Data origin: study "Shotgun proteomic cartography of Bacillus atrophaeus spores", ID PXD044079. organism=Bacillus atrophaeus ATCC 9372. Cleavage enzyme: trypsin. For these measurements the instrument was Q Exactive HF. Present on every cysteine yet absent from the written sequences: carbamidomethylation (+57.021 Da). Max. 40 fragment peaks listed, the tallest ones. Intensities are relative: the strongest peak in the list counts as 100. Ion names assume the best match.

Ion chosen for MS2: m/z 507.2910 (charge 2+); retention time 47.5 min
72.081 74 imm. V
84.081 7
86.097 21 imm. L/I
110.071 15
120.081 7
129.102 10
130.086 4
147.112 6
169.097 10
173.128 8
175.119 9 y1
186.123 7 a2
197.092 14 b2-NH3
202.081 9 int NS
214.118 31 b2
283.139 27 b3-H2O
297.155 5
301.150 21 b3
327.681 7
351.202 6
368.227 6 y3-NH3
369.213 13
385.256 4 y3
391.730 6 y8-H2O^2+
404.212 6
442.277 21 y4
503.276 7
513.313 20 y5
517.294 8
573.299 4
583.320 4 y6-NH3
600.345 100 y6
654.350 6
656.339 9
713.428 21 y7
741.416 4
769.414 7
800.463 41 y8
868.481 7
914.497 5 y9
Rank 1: VNSISAGPIR - firm, 99%
Matched intensity: 74%
Cleavages seen: 8 of 9
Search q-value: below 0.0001
Organism: Bacillus atrophaeus